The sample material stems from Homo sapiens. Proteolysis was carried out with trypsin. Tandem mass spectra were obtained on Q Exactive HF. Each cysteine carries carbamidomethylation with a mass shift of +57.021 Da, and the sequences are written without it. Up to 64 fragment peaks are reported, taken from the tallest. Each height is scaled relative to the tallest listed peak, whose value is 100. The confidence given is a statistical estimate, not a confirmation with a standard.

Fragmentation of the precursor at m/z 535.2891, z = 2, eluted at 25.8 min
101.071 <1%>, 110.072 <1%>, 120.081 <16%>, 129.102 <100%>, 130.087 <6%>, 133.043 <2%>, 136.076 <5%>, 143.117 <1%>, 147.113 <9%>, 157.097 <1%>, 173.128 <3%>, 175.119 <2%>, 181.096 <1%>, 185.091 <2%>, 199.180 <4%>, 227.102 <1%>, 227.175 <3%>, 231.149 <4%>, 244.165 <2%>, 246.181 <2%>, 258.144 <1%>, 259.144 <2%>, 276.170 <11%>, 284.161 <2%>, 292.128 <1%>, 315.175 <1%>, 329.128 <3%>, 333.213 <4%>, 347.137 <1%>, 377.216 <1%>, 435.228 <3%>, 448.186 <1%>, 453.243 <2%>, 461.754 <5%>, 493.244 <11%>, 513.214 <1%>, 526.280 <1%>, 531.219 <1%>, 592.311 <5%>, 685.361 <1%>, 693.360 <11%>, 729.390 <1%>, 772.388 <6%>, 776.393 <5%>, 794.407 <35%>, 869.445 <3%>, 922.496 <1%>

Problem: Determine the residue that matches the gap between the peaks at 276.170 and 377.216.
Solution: Observed 101.046, residue mass 101.048, matched to threonine (T).

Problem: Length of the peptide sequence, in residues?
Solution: It has 9 residues.

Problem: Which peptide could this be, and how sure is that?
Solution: FKTTVCSVK 99%

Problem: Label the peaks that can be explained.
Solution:
| m/z | ion |
|---|---|
| 147.113 | y1 |
| 246.181 | y2 |
| 333.213 | y3 |
| 493.244 | y4 |
| 592.311 | y5 |
| 693.360 | y6 |
| 794.407 | y7 |
| 922.496 | y8 |
| 461.754 | y8 2+ |
| 276.170 | b2 |
| 377.216 | b3 |
| 129.102 | y1-H2O |
| 130.087 | y1-NH3 |
| 776.393 | y7-H2O |
| 453.243 | y8-NH3 2+ |
| 259.144 | b2-NH3 |
| 526.280 | p-H2O 2+ |
| 329.128 | int VCS-H2O |
| 347.137 | int VCS |
| 448.186 | int TVCS |
| 120.081 | F immonium |
| 133.043 | C(cam) immonium |

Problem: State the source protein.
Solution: Flavin-containing monooxygenase 5 (FMO5, P49326), residues 107 to 115.

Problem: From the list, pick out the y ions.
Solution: y1, y2, y3, y4, y5, y6, y7 and y8.

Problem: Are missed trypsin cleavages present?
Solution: n = 1; after K2.